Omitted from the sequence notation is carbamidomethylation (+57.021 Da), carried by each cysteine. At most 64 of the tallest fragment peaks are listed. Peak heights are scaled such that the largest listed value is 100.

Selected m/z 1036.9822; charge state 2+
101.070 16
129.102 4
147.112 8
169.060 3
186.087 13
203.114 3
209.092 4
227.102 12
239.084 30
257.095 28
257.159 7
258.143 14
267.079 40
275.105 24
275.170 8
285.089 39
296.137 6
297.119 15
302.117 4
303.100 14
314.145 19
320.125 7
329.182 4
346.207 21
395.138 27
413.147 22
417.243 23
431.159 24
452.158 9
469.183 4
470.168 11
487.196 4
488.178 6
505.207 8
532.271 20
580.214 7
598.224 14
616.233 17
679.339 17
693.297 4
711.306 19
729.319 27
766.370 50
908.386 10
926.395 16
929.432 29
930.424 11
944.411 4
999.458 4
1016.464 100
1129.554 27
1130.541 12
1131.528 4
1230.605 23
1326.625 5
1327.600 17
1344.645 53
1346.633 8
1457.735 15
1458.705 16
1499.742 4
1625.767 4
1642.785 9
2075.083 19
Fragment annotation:
101.070  imm Q
129.102  y1-18
147.112  y1
186.087  int(QG)
257.159  y2-18
258.143  y2-17
275.105  a2
275.170  y2
285.089  b2-18
303.100  b2
314.145  int(QGQ)
329.182  y3-17
346.207  y3
413.147  b3-18
417.243  y4
431.159  b3
470.168  b4-18
488.178  b4
532.271  y5
598.224  b5-18
616.233  b5
679.339  y6
711.306  b6-18
729.319  b6
766.370  y7
926.395  b8-18
929.432  y8
944.411  b8
1016.464  y9
1129.554  y10
1230.605  y11
1326.625  y12-18
1327.600  y12-17
1344.645  y12
1457.735  y13
1625.767  y15-17
1642.785  y15
ID: [Acetyl]-EMQGQLNTLSYSFDAAQK (about even, 55%)
Neutral mass: 2071.950 Da

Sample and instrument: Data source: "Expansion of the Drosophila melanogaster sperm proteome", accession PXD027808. Sample origin: Drosophila melanogaster. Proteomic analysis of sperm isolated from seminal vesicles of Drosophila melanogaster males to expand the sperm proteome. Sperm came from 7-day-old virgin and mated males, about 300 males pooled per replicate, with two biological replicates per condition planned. Experimental condition: strain: w1118; material: sperm from seminal vesicles; time: 7 days old; medium: cornmeal medium. Enzyme: trypsin. For these measurements the instrument was Q Exactive.